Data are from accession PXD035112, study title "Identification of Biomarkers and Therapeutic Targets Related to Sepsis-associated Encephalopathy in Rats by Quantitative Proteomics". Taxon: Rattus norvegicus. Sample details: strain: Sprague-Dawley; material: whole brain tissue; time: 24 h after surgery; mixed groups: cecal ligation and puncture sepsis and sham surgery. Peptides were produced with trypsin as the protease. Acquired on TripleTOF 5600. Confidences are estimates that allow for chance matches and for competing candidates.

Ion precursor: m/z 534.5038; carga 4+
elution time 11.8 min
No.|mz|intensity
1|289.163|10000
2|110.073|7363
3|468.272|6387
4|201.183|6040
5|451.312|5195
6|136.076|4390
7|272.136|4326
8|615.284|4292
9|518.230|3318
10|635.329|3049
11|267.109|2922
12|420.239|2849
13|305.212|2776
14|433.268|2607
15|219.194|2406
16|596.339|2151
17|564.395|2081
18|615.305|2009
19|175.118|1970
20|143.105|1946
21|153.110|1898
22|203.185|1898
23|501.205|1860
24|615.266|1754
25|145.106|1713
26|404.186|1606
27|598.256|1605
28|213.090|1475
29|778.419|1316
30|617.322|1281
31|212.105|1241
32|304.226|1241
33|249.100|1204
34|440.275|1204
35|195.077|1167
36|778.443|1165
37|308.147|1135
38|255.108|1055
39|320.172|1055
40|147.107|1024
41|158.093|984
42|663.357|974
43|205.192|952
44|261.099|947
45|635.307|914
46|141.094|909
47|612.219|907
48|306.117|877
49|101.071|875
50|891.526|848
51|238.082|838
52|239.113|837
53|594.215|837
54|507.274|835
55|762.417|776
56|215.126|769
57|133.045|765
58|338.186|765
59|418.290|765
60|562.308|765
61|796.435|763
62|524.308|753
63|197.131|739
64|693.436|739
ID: [+304.2054]-YQLSIHETEDPNDNR - high
Elemental formula: C83[13C]7H139N26[15N]O33; Mass error: -17.4 ppm; Share of listed intensity explained: 50%; Taxon: Rattus norvegicus; Residues whose order the peaks leave open: L3-S4, I5-D10
Labelled peaks:
  101.071 Q immonium
  110.073 H immonium
  136.076 Y immonium
  158.093 y1-NH3
  175.118 y1
  239.113 int HE-CO
  267.109 int HE
  272.136 y2-NH3
  289.163 y2
  305.212 cleaved tag
  308.147 y5++
  404.186 y3
  440.275 a1
  468.272 b1
  501.205 y4-NH3
  518.230 y4
  596.339 b2
  598.256 y5-NH3
  615.284 y5
  778.443 b4-H2O
  796.435 b4
  891.526 b5-H2O